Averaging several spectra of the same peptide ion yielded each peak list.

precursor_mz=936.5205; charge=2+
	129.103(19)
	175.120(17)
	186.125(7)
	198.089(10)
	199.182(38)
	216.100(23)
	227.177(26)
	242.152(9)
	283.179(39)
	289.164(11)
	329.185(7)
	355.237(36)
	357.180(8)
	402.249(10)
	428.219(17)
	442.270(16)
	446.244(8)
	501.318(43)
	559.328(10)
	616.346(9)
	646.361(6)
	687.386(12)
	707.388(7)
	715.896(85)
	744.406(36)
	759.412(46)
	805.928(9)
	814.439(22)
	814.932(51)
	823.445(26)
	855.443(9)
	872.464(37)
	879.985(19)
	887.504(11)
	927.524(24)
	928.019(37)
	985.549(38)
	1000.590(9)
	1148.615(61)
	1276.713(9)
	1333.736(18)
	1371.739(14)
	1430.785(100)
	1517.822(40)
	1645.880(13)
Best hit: IIQSPGKYIQGADVINR - 0.99
Chemical formula: C83H138N24O25; Monoisotopic mass: 1871.0265 Da; Cleavages seen: 16 of 16; Protein's organism: Escherichia coli; Order taken from the database: none
Marked peaks:
175.120 y1
289.164 y2
402.249 y3
501.318 y4
616.346 y5
687.386 y6
744.406 y7
872.464 y8
985.549 y9
1148.615 y10
1276.713 y11
1333.736 y12
1430.785 y13
715.896 y13++
1517.822 y14
759.412 y14++
1645.880 y15
823.445 y15++
879.985 y16++
227.177 b2
355.237 b3
442.270 b4
887.504 b8
1000.590 b9
1371.739 b13
855.443 y8-NH3
428.219 y8-NH3++
814.439 y15-H2O++
814.932 y15-NH3++
199.182 a2
927.524 prec-H2O++
928.019 prec-NH3++
186.125 int. GK
198.089 int. QS-H2O
216.100 int. QS
242.152 int. IQ
283.179 int. PGK
329.185 int. IQS
446.244 int. PGKY
559.328 int. PGKYI

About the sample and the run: The sample comes from Escherichia coli. Frag. method: HCD.